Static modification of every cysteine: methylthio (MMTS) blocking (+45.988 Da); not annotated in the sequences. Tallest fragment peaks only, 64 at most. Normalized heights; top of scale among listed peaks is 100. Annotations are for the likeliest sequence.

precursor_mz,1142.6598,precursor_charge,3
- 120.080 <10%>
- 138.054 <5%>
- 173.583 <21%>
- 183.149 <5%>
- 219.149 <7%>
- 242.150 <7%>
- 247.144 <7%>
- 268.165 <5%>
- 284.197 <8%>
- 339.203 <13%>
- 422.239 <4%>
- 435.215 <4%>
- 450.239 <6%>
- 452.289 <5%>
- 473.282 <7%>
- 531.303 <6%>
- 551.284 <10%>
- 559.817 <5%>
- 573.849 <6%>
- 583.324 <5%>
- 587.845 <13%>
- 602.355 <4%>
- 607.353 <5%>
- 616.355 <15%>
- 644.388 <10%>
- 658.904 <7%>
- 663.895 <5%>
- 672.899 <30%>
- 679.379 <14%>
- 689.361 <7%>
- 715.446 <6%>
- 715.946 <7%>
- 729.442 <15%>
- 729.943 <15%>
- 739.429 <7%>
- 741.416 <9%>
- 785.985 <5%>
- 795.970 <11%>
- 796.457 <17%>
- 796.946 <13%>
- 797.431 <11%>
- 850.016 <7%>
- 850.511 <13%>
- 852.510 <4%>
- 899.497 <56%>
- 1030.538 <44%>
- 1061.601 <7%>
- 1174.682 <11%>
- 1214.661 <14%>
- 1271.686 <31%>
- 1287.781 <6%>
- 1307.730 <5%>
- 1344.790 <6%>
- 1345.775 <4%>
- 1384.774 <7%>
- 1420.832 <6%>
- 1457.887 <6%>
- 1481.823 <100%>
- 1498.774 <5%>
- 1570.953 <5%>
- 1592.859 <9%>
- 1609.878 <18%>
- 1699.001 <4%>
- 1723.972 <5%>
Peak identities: 120.08 is immonium F; 219.15 is a2; 242.15 is internal IQ; 247.14 is b2; 268.17 is internal PLG; 284.20 is internal IIG; 339.20 is internal IQP; 422.24 is internal PPNL; 452.29 is internal LIQP; 473.28 is y4; 551.28 is internal PPNLE; 679.38 is internal PPNLEK; 689.36 is y6; 741.42 is y14 2+; 795.97 is b15 2+; 797.43 is b7; 852.51 is b16 2+; 899.50 is y8; 1030.54 is y9; 1214.66 is y11; 1271.69 is y12; 1307.73 is b12; 1384.77 is y13; 1420.83 is b13; 1481.82 is y14; 1592.86 is y15-NH3; 1609.88 is y15
Top hit: VFPPNLEKPTLAIIGLIQPLGAIMPISELQGR 90%
Modified residues: none
Elemental formula: C159H265N39O42S
Monoisotopic mass: 3424.9520 Da
Protein's organism: Mus musculus
Stretches of unproven order: V1-F2, P3-E7, K8-A12, I14-G15, A22-I23, P25-I26, S27-E28, L29-R32

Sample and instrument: This sample is of Mus musculus origin. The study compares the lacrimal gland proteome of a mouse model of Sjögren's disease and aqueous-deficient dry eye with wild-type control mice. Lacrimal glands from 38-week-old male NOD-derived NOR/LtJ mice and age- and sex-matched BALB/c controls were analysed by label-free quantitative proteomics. Sample details: material: lacrimal gland; strain: BALB/c; health: healthy control; time: 38 weeks of age; extract: urea lysate, S-Trap tryptic digest. Protein digestion was performed with trypsin. Peptides were fragmented with HCD and the spectra were recorded on Orbitrap Fusion ETD.